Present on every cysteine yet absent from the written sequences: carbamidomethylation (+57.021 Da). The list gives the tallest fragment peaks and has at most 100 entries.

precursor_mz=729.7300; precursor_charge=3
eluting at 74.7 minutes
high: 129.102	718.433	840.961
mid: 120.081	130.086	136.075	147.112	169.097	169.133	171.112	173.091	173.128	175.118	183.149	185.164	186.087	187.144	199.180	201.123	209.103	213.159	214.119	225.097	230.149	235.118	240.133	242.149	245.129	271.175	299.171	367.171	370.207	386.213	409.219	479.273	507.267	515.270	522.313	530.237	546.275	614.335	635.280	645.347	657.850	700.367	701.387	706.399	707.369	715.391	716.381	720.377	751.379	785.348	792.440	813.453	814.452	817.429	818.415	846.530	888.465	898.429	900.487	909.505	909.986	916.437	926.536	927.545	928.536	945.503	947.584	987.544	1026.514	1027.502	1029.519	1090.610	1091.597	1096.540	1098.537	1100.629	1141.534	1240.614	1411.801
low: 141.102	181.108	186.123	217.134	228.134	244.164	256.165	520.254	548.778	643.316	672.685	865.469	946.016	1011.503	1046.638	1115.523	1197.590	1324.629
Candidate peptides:
1. [Carbamyl]-AALAHPFFQDVTKPVPHLR (99%)
Calculated mass: 2186.1749 Da | Intensity explained: 39% | Order not shown by the fragments: A1-A2, F7-Q9, P14-V15, P16-L18
Explained peaks:
  120.08 F immonium
  175.12 y1
  186.09 b2
  245.13 b5-H2O++
  256.17 int ALA
  271.18 a3
  299.17 b3
  370.21 b4
  479.27 a5
  507.27 b5
  520.25 int PFFQ
  522.31 y4
  635.28 int PFFQD
  718.43 y6
  792.44 y13++
  840.96 y14++
  846.53 y7
  900.49 y15-H2O++
  947.58 y8
  1026.51 b9
  1046.64 y9
  1141.53 b10
  1240.61 b11
  1324.63 b12-NH3
Further peaks fit a co-eluting peptide: TAPATM[Oxidation]STPTILVATAVHAYR [z=3] - b2 173.09, y3 409.22, y4 546.28, y5 645.35, y6 716.38, y7 817.43, y8 888.47, y13 1411.80

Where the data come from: The sample was prepared from Homo sapiens. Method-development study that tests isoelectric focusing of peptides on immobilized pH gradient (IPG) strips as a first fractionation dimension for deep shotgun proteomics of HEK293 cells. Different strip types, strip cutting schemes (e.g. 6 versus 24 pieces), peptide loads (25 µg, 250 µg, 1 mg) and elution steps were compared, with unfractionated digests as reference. Sample details: run type: fraction series; strain: HEK293; material: cells; dose: 1 mg peptide; fraction: 06. The sample was digested using trypsin. Acquired with HCD fragmentation.